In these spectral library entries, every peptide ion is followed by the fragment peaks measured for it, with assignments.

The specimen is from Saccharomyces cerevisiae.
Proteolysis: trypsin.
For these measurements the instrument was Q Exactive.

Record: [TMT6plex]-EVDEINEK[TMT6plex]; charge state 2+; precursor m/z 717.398
173.15 = 8
175.12 = 4
175.16 = 3
176.16 = 6
186.15 = 5
188.16 = 7
228.51 = 3
230.17 = 100 whole tag
248.18 = 3
301.21 = 3
315.26 = 5
329.24 = 5
331.22 = 22 a1
343.26 = 11
344.21 = 3
359.21 = 61 b1
376.28 = 24 y1
416.23 = 4
428.31 = 7
430.29 = 5 a2
444.30 = 8
456.34 = 4
458.28 = 12 b2
472.30 = 41
487.27 = 3
487.31 = 17 y2-H2O
505.32 = 8 y2
515.30 = 8
517.30 = 5
527.38 = 4
545.28 = 25
557.39 = 7
573.31 = 32 b3
585.38 = 23
588.34 = 9
602.34 = 3 y3-NH3
603.39 = 4
619.36 = 15 y3
628.39 = 3
646.33 = 8
674.32 = 10
674.36 = 5 a4
685.38 = 3
689.39 = 6
699.38 = 3
700.41 = 26
702.35 = 28 b4
708.39 = 4 precursor-H2O 2+
732.45 = 9 y4
787.44 = 4 a5
815.44 = 11 b5
861.49 = 12 y5
929.48 = 8 b6
976.52 = 9 y6
1030.53 = 3 a7
1058.52 = 6 b7
1075.59 = 9 y7
1076.53 = 4
1204.63 = 4
1259.64 = 3
1261.66 = 5
1275.67 = 7
1276.67 = 11
1278.68 = 17
How sure: very high, 99%